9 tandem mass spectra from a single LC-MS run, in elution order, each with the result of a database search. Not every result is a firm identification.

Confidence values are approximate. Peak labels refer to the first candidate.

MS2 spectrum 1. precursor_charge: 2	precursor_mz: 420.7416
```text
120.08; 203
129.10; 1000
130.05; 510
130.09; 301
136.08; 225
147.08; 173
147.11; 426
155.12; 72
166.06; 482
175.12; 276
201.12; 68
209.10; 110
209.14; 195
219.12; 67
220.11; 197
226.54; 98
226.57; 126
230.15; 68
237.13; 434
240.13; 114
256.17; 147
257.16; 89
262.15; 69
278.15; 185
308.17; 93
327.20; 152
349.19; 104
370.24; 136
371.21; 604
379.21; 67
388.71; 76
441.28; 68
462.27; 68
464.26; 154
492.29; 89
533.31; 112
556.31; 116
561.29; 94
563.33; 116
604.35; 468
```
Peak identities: 147.11 y1 +K | 278.15 y2 +M | 349.19 y3 +A | 462.27 y4 +L | 533.31 y5 +A | 604.35 y6 +A | 371.21 y7++ +H | 237.13 b2 +VH | 308.17 b3 +A | 379.21 b4 +A | 492.29 b5 +L | 563.33 b6 +A | 129.10 y1-H2O | 130.09 y1-NH3 | 209.14 a2 | 209.10 internal HA | 256.17 internal AAL | 327.20 internal AALA
Peptide: VHAALAMK
Chance of being right: 99%
Theoretical neutral mass: 839.4687 Da
Precursor mass error: -0.1 ppm
Bonds covered: 7 of 7
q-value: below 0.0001

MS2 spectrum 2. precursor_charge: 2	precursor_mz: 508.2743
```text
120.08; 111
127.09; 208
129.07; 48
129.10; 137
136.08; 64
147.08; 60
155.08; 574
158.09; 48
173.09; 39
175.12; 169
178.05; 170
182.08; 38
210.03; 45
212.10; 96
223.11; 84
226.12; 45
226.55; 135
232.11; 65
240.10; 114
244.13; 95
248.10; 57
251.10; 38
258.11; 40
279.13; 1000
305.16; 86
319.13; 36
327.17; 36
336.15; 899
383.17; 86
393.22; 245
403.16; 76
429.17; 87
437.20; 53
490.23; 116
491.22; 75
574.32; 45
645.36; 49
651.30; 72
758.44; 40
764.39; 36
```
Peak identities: 574.32 y5 | 645.36 y6 +A | 758.44 y7 +I | 258.11 b2 +EQ | 129.10 y1-H2O | 240.10 b2-H2O
Peptide: EQIAAVQEK
Chance of being right: 65%

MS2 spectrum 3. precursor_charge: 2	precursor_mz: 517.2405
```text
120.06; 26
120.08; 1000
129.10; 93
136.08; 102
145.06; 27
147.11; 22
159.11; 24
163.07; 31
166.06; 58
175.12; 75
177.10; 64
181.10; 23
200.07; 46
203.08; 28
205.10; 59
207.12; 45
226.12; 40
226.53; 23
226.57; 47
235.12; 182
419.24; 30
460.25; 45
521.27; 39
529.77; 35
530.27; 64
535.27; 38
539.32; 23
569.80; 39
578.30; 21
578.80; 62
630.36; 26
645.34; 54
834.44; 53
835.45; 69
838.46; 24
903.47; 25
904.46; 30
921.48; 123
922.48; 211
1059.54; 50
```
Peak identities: no assignments
Peptide: not identified

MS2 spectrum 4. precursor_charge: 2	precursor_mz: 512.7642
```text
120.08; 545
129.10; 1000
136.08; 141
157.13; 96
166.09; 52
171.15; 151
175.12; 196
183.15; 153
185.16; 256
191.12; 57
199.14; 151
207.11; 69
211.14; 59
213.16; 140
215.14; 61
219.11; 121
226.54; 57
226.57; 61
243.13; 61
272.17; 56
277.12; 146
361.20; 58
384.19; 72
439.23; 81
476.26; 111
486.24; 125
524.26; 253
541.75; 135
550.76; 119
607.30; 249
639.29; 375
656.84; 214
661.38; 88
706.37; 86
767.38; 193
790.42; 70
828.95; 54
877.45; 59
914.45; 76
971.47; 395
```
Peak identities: 175.12 y1 +R | 476.26 y4 +GPF | 661.38 y6 +GK | 790.42 y7 +E | 877.45 y8 +S | 439.23 y8++ | 207.11 a2 | 120.08 imm(F)
Peptide: FSEGKGPFR
Chance of being right: 90%
Theoretical neutral mass: 1023.5138 Da
Precursor mass error: +0.1 ppm
Bonds covered: 5 of 8
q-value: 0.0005

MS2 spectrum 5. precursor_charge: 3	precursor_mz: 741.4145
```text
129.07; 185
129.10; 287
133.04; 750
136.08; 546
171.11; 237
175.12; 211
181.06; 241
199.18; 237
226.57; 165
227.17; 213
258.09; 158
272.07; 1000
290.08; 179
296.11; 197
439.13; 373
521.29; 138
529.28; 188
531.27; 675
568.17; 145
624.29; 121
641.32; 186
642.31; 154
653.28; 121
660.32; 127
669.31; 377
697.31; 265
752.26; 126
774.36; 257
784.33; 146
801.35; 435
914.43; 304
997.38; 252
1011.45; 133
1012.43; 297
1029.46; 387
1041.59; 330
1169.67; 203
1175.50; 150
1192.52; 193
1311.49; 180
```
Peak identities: 1169.67 y10 | 227.17 b2 +II | 129.10 y1-H2O | 199.18 a2
Peptide: IIVEGANGPTTPEAEEILIKK
Chance of being right: 55%

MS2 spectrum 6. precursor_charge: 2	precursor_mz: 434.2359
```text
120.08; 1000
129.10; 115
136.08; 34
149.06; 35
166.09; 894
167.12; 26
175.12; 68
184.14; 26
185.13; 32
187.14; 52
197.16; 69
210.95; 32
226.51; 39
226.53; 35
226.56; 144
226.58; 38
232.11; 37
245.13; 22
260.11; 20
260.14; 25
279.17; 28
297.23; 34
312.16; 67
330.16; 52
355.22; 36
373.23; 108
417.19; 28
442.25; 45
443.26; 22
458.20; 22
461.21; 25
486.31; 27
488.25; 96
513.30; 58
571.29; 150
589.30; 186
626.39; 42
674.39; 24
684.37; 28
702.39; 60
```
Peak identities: 166.09 y1 +F | 279.17 y2 +L | 260.14 b2 +KM | 373.23 b3 +I | 488.25 b4 +D | 589.30 b5 +T | 702.39 b6 +L | 355.22 b3-H2O | 571.29 b5-H2O | 684.37 b6-H2O | 674.39 a6 | 245.13 internal MI | 312.16 internal IDT-H2O | 330.16 internal IDT | 461.21 internal MIDT | 120.08 imm(F)
Peptide: KMIDTLF
Chance of being right: 98%
Theoretical neutral mass: 866.4572 Da
Precursor mass error: +0.1 ppm
Bonds covered: 5 of 6
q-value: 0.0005

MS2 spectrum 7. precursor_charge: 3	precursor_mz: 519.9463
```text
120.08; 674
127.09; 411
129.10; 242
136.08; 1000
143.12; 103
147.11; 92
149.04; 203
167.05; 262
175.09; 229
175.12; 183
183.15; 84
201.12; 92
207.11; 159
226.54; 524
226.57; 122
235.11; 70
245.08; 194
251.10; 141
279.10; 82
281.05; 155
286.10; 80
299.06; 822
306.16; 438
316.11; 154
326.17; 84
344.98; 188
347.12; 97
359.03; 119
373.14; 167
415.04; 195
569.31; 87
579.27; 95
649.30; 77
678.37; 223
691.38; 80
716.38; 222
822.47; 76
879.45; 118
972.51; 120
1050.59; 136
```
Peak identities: 175.12 y1 +R | 306.16 y2 +M | 649.30 y5 +DLD | 972.51 y8 +PIL | 678.37 y11++ +NLR | 569.31 b10++ | 175.09 a2
Peptide: AMNLRPILDLDMR
Chance of being right: 99%
Theoretical neutral mass: 1556.8167 Da
Precursor mass error: +0.2 ppm
Bonds covered: 6 of 12
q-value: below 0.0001

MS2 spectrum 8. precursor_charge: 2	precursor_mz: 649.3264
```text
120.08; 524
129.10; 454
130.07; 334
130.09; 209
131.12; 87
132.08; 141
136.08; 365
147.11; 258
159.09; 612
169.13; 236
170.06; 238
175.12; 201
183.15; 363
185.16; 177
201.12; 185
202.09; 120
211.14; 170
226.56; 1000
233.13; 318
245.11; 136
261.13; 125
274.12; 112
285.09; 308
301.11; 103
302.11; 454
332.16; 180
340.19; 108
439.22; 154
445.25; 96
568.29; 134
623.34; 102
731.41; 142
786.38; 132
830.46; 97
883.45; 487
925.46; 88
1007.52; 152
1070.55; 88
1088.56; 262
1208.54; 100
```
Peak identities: 147.11 y1 +K | 439.22 y3 +YE | 623.34 y5 +AL | 883.45 y7 +PY | 302.11 b2 +WD | 129.10 y1-H2O | 130.09 y1-NH3 | 274.12 a2 | 332.16 internal PYA | 445.25 internal LPYA | 136.08 imm(Y) | 159.09 imm(W)
Peptide: WDLPYALYEK
Chance of being right: 99%
Theoretical neutral mass: 1296.6390 Da
Precursor mass error: -0.6 ppm
Bonds covered: 5 of 9
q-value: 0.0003

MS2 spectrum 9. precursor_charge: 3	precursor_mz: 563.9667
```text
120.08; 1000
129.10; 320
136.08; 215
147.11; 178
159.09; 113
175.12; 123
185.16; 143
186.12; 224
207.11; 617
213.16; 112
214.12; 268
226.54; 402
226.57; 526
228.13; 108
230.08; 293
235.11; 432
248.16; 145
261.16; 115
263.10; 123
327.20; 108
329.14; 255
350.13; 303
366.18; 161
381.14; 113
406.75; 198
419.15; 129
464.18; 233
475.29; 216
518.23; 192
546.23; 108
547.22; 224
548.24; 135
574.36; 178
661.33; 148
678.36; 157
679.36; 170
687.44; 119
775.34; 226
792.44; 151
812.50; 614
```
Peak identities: 147.11 y1 +K | 248.16 y2 +T | 475.29 y4 +NI | 574.36 y5 +V | 687.44 y6 +L | 366.18 b3 +EVH | 775.34 b6 +FFD | 129.10 y1-H2O | 327.20 internal LVN | 120.08 imm(F)
Peptide: EVHFFDVELVNITK
Chance of being right: 99%
Theoretical neutral mass: 1688.8774 Da
Precursor mass error: +0.5 ppm
Bonds covered: 7 of 13
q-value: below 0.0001

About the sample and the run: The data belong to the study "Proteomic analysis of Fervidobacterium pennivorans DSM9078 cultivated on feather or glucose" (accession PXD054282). Species sampled: Fervidobacterium pennivorans DSM 9078. Sample details: strain: DSM 9078; genome: CP003260. Proteins were cut into peptides with trypsin. The instrument was Orbitrap Exploris 480.